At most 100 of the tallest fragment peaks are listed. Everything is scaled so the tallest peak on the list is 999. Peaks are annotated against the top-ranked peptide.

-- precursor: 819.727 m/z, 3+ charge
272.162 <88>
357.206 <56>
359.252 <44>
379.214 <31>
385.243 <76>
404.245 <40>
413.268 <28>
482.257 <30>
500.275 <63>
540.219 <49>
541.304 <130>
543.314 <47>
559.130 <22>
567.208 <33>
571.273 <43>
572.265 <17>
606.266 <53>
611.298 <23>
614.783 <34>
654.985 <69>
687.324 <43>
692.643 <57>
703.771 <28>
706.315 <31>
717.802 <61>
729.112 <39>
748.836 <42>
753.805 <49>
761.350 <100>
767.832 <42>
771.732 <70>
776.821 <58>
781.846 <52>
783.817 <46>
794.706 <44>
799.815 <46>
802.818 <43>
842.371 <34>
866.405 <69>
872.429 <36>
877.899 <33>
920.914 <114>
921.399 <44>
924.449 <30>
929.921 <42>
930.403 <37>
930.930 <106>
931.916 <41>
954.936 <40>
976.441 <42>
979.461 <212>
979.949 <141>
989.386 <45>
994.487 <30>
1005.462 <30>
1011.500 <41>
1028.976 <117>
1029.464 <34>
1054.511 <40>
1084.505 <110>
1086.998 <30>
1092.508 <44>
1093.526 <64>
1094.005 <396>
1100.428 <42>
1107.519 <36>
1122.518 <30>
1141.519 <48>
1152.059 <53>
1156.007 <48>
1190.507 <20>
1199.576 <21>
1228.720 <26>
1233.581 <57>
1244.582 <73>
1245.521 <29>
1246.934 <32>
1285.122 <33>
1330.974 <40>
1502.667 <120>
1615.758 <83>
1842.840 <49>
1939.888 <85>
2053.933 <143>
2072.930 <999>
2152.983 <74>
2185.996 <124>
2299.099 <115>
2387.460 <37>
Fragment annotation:
  404.25 y3
  541.30 y4
  1107.52 y9
  1244.58 y10
  687.32 y11++
  1502.67 y12
  1615.76 y13
  929.92 y15++
  979.46 y16++
  2072.93 y17
  2186.00 y18
  1093.53 y18++
  2299.10 y19
  272.16 b3
  385.24 b4
  500.28 b5
  2053.93 b18
  976.44 y8-NH3
  920.91 y15-H2O++
  921.40 y15-NH3++
  1939.89 y16-H2O
  1084.51 y18-H2O++
  1141.52 y19-NH3++
  482.26 b5-H2O
Call: SALIDVENIEEHNAEDHHKEK (prob. 99%)
Modifications: none
Theoretical neutral mass: 2456.1568 Da
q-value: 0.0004
Protein match: Disintegrin and metalloproteinase domain-containing protein 7 (Adam7, O35227)
Species: Mus musculus
Neutral mass: 2456.159 Da
Residues the ladder does not order: S1-A2, E7-N8, N13-H17, K19-K21

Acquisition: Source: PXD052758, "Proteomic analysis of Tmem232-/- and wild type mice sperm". The sample under study is from Mus musculus. Sample details: material: sperm from caudal epididymis; time: 8 weeks old; multiplexed genotypes: Tmem232 knockout and wild type. Digestion enzyme: trypsin. Acquired on timsTOF Pro. Fragment m/z values are singly charged equivalents where a charge could be assigned, and as recorded otherwise.